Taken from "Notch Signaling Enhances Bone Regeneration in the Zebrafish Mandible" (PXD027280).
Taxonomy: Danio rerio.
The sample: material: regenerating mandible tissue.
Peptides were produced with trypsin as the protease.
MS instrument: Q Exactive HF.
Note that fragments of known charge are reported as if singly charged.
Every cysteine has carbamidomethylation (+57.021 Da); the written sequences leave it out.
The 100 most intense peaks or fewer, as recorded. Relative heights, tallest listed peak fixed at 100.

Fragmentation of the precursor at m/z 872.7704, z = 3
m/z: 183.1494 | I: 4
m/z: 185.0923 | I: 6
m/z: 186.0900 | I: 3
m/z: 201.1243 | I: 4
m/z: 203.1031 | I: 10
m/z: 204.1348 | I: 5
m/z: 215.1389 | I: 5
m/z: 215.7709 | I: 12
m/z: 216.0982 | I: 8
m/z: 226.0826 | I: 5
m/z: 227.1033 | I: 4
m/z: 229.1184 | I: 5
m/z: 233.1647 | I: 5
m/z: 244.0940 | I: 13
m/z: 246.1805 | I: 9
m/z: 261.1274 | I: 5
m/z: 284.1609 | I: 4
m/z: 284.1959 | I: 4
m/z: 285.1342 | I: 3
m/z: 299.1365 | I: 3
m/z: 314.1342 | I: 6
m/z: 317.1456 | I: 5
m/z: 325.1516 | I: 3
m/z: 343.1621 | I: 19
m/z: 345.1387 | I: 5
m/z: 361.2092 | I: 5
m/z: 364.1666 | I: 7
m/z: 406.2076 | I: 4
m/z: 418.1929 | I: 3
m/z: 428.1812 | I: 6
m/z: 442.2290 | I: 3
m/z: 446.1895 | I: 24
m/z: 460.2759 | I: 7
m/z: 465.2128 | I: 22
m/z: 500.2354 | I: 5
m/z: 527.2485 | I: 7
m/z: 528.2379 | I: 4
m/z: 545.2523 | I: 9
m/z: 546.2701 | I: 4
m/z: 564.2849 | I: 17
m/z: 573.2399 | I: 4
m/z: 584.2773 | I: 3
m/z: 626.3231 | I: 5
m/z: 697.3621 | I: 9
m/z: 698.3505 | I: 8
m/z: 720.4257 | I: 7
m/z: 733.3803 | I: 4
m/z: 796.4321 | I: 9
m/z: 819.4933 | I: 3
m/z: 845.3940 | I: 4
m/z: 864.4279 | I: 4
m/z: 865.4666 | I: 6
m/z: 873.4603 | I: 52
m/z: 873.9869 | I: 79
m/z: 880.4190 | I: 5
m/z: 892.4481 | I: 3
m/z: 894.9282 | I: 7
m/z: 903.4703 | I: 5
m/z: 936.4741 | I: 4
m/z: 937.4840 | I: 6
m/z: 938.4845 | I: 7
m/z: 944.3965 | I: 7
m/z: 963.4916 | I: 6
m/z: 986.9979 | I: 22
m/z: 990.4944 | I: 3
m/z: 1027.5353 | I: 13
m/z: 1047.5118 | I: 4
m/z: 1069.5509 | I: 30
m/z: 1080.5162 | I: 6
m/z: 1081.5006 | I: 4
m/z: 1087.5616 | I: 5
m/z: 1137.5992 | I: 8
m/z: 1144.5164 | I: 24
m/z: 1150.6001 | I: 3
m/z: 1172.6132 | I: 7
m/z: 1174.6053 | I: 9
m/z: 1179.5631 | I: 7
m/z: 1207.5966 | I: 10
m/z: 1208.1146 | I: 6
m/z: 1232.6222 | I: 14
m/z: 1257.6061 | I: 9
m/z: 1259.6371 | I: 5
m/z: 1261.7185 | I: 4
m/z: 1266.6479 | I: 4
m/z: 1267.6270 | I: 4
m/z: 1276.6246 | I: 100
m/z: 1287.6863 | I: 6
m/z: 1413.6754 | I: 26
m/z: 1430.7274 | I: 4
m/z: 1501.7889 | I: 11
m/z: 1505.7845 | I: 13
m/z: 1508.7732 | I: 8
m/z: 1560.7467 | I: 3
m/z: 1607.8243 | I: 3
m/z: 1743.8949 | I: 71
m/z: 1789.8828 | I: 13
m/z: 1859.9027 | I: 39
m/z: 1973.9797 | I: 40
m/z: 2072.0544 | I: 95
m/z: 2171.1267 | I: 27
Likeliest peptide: TTNEVVLAVEFHPTDANTIVTCGK
Confidence in the match: secure, 99%
Calculated monoisotopic mass: 2615.2901 Da | Precursor error: -0.3 ppm | Bonds covered: 18 of 23 | Protein match: Echinoderm microtubule-associated protein-like 4 isoform X1 (eml4, A0AC58H3P8) | Residues: 437-460 | Organism: Danio rerio | Measured neutral mass: 2615.289 Da | Order taken from the database: T14-D15, N17-I19, G23-K24
Identified fragments:
204.13 → y2
364.17 → y3
465.21 → y4
564.28 → y5
892.45 → y8
963.49 → y9
1179.56 → y11
1276.62 → y12
1413.68 → y13
1560.75 → y14
845.39 → y15²⁺
894.93 → y16²⁺
1859.90 → y17
987.00 → y18²⁺
2072.05 → y19
2171.13 → y20
1150.60 → y21²⁺
1207.60 → y22²⁺
203.10 → b2
317.15 → b3
446.19 → b4
545.25 → b5
546.27 → y5-H2O
698.35 → y13-H2O²⁺
1027.54 → y19-H2O²⁺
185.09 → b2-H2O
299.14 → b3-H2O
428.18 → b4-H2O
527.25 → b5-H2O
528.24 → b5-NH3
626.32 → b6-H2O
418.19 → a4
201.12 → int. VT
215.14 → int. TI
216.10 → int. TN
226.08 → int. NE-H2O
229.12 → int. EV
244.09 → int. NE
284.20 → int. VLA
285.13 → int. FH
314.13 → int. PTD
325.15 → int. NEV-H2O
343.16 → int. NEV
345.14 → int. TNE
442.23 → int. NEVV